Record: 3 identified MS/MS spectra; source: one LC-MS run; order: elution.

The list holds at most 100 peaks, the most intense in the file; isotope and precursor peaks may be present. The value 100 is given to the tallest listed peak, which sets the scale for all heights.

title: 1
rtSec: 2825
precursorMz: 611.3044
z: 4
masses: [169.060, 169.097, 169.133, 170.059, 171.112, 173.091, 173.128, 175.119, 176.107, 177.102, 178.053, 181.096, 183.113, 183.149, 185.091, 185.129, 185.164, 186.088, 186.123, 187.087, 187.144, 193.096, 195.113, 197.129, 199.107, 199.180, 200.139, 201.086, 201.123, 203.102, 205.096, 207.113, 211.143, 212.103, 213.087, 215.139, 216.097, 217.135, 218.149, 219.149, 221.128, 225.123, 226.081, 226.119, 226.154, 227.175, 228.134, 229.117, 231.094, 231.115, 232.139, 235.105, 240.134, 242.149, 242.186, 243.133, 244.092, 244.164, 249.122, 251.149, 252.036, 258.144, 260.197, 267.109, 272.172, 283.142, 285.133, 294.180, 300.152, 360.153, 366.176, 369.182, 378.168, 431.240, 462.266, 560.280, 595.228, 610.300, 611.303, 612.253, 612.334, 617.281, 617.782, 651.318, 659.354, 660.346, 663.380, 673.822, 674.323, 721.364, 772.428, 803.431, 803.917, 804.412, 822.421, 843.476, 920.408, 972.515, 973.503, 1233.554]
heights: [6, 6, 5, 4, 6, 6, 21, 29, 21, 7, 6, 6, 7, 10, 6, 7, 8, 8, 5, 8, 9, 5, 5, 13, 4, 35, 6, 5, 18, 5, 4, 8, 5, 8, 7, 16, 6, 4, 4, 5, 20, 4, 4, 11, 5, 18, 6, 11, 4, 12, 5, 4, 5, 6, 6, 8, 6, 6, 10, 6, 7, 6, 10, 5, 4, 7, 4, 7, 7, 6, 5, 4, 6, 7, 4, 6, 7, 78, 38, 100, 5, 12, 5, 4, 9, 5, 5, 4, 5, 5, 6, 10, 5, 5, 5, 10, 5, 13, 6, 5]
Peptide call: FTEIWC[Carbamidomethyl]PQGNDRHDLAEIIK
Certainty: good, 90%
Modified residues: carbamidomethylation on C6
Elemental formula: C108H164N30O33S
Ion assignments: 611.303 = precursor^4, 221.128 = a2, 231.115 = b2-H2O, 249.122 = b2, 803.431 = y14^2, 260.197 = y2, 187.144 = y3^2, 378.168 = b3, 360.153 = b3-H2O, 242.186 = y2-H2O, 651.318 = y16^3

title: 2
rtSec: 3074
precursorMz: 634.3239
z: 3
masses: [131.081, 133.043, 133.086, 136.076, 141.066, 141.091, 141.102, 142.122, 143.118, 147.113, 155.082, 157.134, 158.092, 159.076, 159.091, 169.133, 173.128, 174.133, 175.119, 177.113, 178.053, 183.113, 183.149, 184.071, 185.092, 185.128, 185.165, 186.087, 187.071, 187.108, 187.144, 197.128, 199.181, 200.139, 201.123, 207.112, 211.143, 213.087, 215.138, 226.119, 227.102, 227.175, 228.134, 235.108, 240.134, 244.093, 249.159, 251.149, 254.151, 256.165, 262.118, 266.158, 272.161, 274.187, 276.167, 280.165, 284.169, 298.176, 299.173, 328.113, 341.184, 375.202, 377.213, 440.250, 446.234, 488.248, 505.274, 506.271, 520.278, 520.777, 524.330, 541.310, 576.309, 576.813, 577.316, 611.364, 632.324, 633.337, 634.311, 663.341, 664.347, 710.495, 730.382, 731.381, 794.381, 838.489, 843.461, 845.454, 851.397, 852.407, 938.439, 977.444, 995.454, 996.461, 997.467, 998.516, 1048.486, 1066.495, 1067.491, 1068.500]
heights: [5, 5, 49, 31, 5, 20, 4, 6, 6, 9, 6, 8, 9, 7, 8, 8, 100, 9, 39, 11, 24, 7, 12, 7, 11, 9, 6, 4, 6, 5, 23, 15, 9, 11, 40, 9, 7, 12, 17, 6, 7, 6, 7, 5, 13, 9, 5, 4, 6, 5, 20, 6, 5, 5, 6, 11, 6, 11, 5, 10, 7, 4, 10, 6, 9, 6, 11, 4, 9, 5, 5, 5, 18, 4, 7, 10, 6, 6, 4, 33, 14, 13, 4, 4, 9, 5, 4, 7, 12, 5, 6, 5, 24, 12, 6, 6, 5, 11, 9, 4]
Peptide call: LTTLPDDFC[Carbamidomethyl]NLSHIVR
Certainty: good, 90%
Modified residues: carbamidomethylation on C9
Elemental formula: C83H133N23O26S
Ion assignments: 175.119 = y1, 187.144 = a2, 215.138 = b2, 197.128 = b2-H2O, 298.176 = b3-H2O, 611.364 = y5, 158.092 = y1-NH3, 998.516 = y8, 133.043 = imm. C(cam), 838.489 = y7, 524.330 = y4, 274.187 = y2

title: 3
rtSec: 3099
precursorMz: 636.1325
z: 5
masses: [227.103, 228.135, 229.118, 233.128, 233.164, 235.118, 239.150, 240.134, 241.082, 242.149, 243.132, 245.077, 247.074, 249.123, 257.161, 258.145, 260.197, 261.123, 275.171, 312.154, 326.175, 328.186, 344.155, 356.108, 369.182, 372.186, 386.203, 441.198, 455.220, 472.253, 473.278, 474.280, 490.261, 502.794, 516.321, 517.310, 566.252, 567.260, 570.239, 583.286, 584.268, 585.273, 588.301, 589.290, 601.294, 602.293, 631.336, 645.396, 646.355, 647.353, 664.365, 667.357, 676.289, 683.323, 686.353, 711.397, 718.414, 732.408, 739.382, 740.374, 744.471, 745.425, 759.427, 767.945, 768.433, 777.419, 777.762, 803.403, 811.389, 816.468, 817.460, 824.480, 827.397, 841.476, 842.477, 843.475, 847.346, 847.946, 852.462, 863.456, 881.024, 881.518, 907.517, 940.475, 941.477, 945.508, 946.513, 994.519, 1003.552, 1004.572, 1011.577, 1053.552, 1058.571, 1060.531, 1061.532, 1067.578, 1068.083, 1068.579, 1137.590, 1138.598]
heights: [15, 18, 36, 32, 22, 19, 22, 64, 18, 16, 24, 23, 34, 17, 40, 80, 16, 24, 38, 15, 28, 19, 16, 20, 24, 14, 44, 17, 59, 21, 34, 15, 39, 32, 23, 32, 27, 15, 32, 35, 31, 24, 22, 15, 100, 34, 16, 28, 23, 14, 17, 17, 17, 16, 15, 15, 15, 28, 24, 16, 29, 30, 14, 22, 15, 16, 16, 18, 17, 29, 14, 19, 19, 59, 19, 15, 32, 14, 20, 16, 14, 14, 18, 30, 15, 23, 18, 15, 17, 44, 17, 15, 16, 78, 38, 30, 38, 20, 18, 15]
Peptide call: KEGGTQMDPVEEDLLLKRPTFQFLEQK
Certainty: firm, 98%
Modified residues: none
Elemental formula: C141H226N36O45S
Ion assignments: 601.294 = b6, 258.145 = b2, 1060.531 = b19-NH3^2, 240.134 = b2-H2O, 455.220 = b5-H2O, 386.203 = y3-H2O, 257.161 = y2-H2O, 275.171 = y2, 1068.083 = y17^2 13C, 583.286 = b6-H2O, 602.293 = b6 13C, 570.239 = int. PVEED, 584.268 = b6-NH3, 1067.578 = y17^2, 585.273 = b6-NH3 13C, 646.355 = y5-H2O, 767.945 = y12^2, 1068.579 = y17^2 13C2, 824.480 = y13^2, 1137.590 = y9, 441.198 = int. DPVE, 664.365 = y5, 344.155 = int. GGTQ, 1058.571 = y17-H2O^2, 683.323 = int. PVEEDL, 711.397 = y11^2, 312.154 = int. DPV, 1138.598 = y9 13C, 647.353 = y5-H2O 13C, 372.186 = b4, 881.518 = y14^2 13C, 881.024 = y14^2, 759.427 = y12-NH3^2

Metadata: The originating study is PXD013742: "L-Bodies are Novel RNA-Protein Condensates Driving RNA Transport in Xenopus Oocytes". Taxon: Xenopus laevis. The study isolates L-bodies, RNA-protein condensates involved in RNA localization in Xenopus oocytes, and characterizes their proteome. Cross-linked stage II oocyte lysate was separated by size-exclusion chromatography, and void-volume fraction pools were immunoprecipitated with antibodies against an hnRNP protein or Staufen, or with control IgG, for LC-MS/MS. Sample details: material: oocyte lysate, cross-linked, size-exclusion void-volume fractions; time: stage II oocyte. Proteolysis: trypsin. Acquisition instrument: Q Exactive.